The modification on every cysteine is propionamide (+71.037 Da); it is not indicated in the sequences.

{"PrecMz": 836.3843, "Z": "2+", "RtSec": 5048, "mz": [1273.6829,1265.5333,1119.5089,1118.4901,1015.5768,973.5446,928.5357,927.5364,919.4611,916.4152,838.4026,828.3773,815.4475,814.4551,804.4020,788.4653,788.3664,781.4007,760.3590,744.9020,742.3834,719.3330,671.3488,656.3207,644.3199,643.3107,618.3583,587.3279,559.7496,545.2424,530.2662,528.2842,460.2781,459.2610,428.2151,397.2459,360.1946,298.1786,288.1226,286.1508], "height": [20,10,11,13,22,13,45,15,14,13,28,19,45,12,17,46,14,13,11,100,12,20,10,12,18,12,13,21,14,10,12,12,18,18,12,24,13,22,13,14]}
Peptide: VAMQDATAQMAM(ox)LQF
Est. probability: 0.75
Runners-up: VAMQDATAQM(ox)AMLQF [0.05]
Positional isomers that this scan does not fully resolve.
Ions assigned, taking the likeliest candidate: b8 at 788.3664, b9 at 916.4152, b11 at 1118.4901, b12 at 1265.5333, b5 at 545.2424

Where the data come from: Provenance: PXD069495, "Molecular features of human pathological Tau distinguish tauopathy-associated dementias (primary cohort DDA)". The sample was sourced from Homo sapiens. Protease used: trypsin. Acquisition was done on timsTOF Pro.